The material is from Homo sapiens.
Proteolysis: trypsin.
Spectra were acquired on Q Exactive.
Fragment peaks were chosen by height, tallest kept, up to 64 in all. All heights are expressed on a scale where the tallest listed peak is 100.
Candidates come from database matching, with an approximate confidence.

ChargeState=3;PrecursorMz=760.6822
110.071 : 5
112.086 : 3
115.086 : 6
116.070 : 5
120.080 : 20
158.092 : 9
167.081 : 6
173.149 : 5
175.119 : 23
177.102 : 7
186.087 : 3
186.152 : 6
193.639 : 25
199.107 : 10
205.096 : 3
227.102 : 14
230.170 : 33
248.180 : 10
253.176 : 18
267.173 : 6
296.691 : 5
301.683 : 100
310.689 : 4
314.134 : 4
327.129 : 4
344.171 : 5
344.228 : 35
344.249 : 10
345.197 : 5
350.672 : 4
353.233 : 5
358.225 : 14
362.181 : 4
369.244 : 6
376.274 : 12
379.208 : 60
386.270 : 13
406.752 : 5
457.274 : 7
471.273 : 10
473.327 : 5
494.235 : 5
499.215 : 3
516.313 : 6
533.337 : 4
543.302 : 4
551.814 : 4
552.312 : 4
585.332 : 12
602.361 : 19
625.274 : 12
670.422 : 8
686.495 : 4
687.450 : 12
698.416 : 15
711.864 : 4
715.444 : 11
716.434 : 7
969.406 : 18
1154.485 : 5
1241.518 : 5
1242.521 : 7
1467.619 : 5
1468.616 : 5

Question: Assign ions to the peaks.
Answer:
- 175.119: y1
- 379.208: y3
- 494.235: y4
- 625.274: y5
- 969.406: y9
- 1154.485: y11
- 1241.518: y12
- 1467.619: y14
- 386.270: b1
- 193.639: b1^2+
- 533.337: b2
- 267.173: b2^2+
- 350.672: b3^2+
- 158.092: y1-NH3
- 362.181: y3-NH3
- 516.313: b2-NH3
- 602.361: b3-H3PO4
- 301.683: b3-H3PO4^2+
- 715.444: b4-H3PO4
- 358.225: b4-H3PO4^2+
- 406.752: b5-H3PO4^2+
- 471.273: b6-H3PO4^2+
- 543.302: b8-H3PO4^2+
- 177.102: int(GF-CO)
- 186.087: int(GQ)
- 199.107: int(PE-CO)
- 205.096: int(GF)
- 227.102: int(PE)
- 314.134: int(PES)
- 499.215: int(PESGQ)
- 112.086: Imm-R-NH3
- 120.080: Imm-F
- 230.170: tag ion
- 1242.521: y12 iso1
- 1468.616: y14 iso1

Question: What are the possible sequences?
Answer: [TMT6plex]-RFS[Phospho]IPESGQGGTEMDGFR
Confidence: 99%
Alternative assignments: -

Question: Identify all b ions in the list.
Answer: b1, b2 and b3.

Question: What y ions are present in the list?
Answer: y1, y3, y4, y5, y9, y11, y12 and y14.

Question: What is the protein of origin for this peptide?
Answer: Receptor-interacting serine/threonine-protein kinase 3 (RIPK3, Q9Y572), residues 314 to 331.

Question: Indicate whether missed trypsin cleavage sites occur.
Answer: Number missed: 1, directly after R1.